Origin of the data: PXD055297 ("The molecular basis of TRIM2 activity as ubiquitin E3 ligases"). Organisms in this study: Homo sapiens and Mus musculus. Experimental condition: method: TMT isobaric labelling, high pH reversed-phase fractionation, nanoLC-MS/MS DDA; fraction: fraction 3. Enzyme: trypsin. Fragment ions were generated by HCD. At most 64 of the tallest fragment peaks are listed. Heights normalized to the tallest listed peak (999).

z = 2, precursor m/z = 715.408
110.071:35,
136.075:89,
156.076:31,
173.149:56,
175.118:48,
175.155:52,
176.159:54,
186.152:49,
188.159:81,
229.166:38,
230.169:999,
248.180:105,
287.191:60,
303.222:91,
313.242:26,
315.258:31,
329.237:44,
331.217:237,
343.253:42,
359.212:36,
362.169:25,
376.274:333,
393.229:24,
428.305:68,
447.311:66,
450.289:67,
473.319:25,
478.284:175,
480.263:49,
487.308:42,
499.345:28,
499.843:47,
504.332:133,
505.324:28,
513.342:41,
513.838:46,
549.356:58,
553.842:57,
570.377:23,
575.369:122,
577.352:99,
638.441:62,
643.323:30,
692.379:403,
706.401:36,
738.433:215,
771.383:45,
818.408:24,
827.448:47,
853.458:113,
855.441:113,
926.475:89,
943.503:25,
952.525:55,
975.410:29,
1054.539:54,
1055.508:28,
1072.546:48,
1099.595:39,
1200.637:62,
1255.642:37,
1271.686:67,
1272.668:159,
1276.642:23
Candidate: (+229.16)-TFVDYAQK(+229.16)
Confidence: near certain, 99%
Modified residues: a TMT 6/10/11-plex tag on the N-terminus and a TMT 6/10/11-plex tag on K8; Monoisotopic mass: 1428.8019 Da; Explained intensity: 65%; Backbone bonds with an ion: 7 of 7; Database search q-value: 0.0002
Fragment annotation: 230.169 (intact tag); 692.379 (b4); 376.274 (y1); 331.217 (b1); 738.433 (y4); 478.284 (b2); 504.332 (y2); 575.369 (y3); 855.441 (b5); 853.458 (y5); 577.352 (b3); 303.222 (a1); 926.475 (b6); 136.075 (immonium Y); 450.289 (a2); 549.356 (a3); 952.525 (y6); 1054.539 (b7); 827.448 (a5); 487.308 (y2-NH3); 1099.595 (y7); 706.401 (prec-H2O++); 362.169 (int(FVD))